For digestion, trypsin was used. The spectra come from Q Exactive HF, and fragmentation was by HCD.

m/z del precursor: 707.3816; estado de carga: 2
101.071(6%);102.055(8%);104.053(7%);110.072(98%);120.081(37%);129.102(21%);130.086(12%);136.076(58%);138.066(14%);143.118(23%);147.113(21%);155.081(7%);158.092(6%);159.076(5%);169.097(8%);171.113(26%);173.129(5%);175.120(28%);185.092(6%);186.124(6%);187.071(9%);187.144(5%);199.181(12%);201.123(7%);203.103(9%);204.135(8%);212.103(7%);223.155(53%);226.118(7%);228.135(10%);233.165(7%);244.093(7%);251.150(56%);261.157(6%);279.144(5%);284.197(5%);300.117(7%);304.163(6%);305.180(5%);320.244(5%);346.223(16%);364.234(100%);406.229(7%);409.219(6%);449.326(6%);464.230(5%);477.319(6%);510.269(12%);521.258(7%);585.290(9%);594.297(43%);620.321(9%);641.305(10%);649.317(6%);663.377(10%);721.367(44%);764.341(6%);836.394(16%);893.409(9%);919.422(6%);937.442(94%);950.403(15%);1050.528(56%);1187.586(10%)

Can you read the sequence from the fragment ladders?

Taking the precursor at m/z 707.3816 with its charge of 2+, we get a neutral mass of 1412.749 Da.

Starting from water plus a proton (19.018), the y series reads from the C-terminus:
y1 175.120: +156.102 = R
y ion 464.230: +289.110 = residues not identified by this step
y ion 620.321: +156.091 = a gap that fits R, or G + V (order open)
y ion 721.367: +101.046 = T
y ion 836.394: +115.027 = D
y ion 937.442: +101.048 = T
y ion 1050.528: +113.086 = L/I
y ion 1187.586: +137.058 = H
Delta (MH+ - last y): 226.17 = possibly L/I + L/I

Reading from the N-terminal end, the b series starts at a proton (1.007):
b ion 364.234: +363.227 = residues not identified by this step
b ion 477.319: +113.085 = L/I

Combined: {226.17}HLTDT{156.091}{289.110}R. These steps give only the mass of each gap. Read L as L or I.

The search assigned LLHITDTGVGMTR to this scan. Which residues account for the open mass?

- LL: calculated 226.168, observed 226.17
- GV: calculated 156.090, observed 156.091
- GMT: calculated 289.110, observed 289.110
The peptide's calculated mass is 1412.745 Da.

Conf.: 0.99
Marked peaks:
ion	m/z
immonium M	104.05
immonium H	110.07
y1-NH3	158.09
int. TG	159.08
y1	175.12
a2	199.18
int. LH-CO	223.16
int. LH	251.15
b3-H2O	346.22
b3	364.23
a4	449.33
y4	464.23
b4	477.32
y11-H2O²⁺	585.29
y11²⁺	594.30
y6	620.32
y7	721.37
y8	836.39
y9	937.44
y10	1050.53
y11	1187.59